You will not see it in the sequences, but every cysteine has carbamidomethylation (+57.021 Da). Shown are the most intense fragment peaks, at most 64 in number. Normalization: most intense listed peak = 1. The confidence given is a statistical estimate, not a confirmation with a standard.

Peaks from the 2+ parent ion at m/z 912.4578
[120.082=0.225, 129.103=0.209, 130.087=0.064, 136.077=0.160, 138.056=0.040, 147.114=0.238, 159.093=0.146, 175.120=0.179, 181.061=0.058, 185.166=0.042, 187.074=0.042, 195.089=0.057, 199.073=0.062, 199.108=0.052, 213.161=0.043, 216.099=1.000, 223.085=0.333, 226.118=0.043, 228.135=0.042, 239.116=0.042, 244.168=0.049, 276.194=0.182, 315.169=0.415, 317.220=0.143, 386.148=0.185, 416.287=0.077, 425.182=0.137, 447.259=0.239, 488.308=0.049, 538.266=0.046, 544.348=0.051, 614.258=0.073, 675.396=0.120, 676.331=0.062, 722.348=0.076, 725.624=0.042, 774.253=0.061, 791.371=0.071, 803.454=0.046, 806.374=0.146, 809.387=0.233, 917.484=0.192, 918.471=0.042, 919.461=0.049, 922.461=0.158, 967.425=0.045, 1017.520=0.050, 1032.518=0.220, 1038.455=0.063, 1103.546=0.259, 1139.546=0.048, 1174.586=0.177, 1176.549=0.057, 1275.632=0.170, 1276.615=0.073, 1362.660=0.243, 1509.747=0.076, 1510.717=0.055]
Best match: SQVFSTAADNQMQVGIK
Probability correct: 0.99
Also possible: none
Molecular formula: C77H126N22O27S
Theoretical neutral mass: 1822.8883 Da
Intensity explained: 54%
Cleavages seen: 14 of 16
Annotated peaks:
m/z 120.082: imm. F
m/z 129.103: y1-H2O+
m/z 130.087: y1-NH3+
m/z 147.114: y1+
m/z 187.074: internal AD
m/z 199.073: b2-NH3+
m/z 216.099: b2+
m/z 228.135: internal QV
m/z 315.169: b3+
m/z 317.220: y3+
m/z 416.287: y4+
m/z 544.348: y5+
m/z 675.396: y6+
m/z 803.454: y7+
m/z 917.484: y8+
m/z 1032.518: y9+
m/z 1103.546: y10+
m/z 1174.586: y11+
m/z 1275.632: y12+
m/z 1362.660: y13+
m/z 1509.747: y14+

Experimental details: Sample: Arabidopsis thaliana. Conditions of this sample: strain: Col-0; genotype: wild type; material: seedlings (cotyledons); treatment: none (no lincomycin); time: 6 days after sowing; extract: soluble protein fraction. enzyme=trypsin. Spectrometer: Q Exactive.